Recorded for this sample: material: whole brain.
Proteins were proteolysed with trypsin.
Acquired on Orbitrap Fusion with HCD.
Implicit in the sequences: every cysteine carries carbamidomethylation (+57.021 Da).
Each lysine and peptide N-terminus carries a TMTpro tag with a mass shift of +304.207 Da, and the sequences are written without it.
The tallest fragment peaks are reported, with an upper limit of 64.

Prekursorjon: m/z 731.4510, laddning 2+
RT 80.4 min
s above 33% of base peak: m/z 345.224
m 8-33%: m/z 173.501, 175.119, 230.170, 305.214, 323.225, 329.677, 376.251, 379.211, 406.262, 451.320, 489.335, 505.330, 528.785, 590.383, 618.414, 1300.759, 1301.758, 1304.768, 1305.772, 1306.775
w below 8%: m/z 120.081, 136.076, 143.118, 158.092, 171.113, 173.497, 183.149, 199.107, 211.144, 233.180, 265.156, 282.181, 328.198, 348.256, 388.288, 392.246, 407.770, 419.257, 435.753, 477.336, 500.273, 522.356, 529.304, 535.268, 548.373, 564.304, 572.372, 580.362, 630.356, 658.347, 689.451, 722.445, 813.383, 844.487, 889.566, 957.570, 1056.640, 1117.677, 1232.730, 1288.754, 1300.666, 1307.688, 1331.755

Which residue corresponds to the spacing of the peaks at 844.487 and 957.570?
The step is 113.083; leucine or isoleucine (L/I) has residue mass 113.084 and matches it.

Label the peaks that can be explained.
y_1+ (175.119), y_3+ (345.224), y_6+ (630.356), y_8+ (844.487), y_9+ (957.570), y_10+ (1056.640), b_1+ (406.262), b_2+ (505.330), b_3+ (618.414), b_6+ (889.566), b_8+ (1117.677), y_1-NH3+ (158.092), y_3-NH3+ (328.198), a_2+ (477.336), p-H2O++ (722.445), tag ion (305.214)

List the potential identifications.
TVLLTGLDGIR
Match confidence: 99%

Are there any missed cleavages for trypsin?
No, none.

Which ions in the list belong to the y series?
y1, y3, y6, y8, y9 and y10.

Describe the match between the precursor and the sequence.
Referenced to the computed m/z of 731.4516, the error is -0.9 ppm.

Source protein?
N-myc (and STAT) interactor (Nmi, A0ABK0L347), residues 254 to 264.